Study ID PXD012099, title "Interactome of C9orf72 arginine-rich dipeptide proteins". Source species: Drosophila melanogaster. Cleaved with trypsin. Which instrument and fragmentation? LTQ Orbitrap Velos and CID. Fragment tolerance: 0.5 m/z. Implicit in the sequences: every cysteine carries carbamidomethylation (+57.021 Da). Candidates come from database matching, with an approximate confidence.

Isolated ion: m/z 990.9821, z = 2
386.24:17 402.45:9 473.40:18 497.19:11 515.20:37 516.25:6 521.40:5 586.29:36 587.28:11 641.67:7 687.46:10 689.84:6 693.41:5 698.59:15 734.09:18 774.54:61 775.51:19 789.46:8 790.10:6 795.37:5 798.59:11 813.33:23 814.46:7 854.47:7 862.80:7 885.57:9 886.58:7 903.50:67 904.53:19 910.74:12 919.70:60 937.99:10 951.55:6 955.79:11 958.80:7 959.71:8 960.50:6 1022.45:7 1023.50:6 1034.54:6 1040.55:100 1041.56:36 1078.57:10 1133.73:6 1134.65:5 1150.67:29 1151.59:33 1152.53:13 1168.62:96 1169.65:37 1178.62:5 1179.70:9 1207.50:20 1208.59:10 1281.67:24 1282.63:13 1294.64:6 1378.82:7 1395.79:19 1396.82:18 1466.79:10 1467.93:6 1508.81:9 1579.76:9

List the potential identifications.
[Formyl]-DLEEANIQHESTLANLR
Confidence in the match: fairly high, 90%

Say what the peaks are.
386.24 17 b3
402.45 9 y3
473.40 18 y4
497.19 11 b4-H2O
515.20 37 b4
516.25 6 b4 M+1
521.40 5 ?
586.29 36 b5 or y5
587.28 11 ?
641.67 7 ?
687.46 10 y6
689.84 6 ?
693.41 5 ?
698.59 15 y12++ or b12++
734.09 18 y13++
774.54 61 y7
775.51 19 y7 M+1
789.46 8 y14-H2O++
790.10 6 ?
795.37 5 b7-H2O
798.59 11 y14++
813.33 23 b7
814.46 7 b7 M+1
854.47 7 ?
862.80 7 ?
885.57 9 y8-H2O
886.58 7 ?
903.50 67 y8
904.53 19 y8 M+1
910.74 12 ?
919.70 60 y16++
937.99 10 ?
951.55 6 ?
955.79 11 ?
958.80 7 ?
959.71 8 ?
960.50 6 ?
1022.45 7 y9-H2O
1023.50 6 ?
1034.54 6 ?
1040.55 100 y9
1041.56 36 y9 M+1
1078.57 10 b9
1133.73 6 ?
1134.65 5 ?
1150.67 29 y10-H2O
1151.59 33 y10-NH3
1152.53 13 y10-NH3 M+1
1168.62 96 y10
1169.65 37 y10 M+1
1178.62 5 ?
1179.70 9 ?
1207.50 20 b10
1208.59 10 b10 M+1
1281.67 24 y11
1282.63 13 y11 M+1
1294.64 6 b11
1378.82 7 ?
1395.79 19 y12
1396.82 18 y12 M+1
1466.79 10 y13
1467.93 6 y13 M+1
1508.81 9 b13
1579.76 9 b14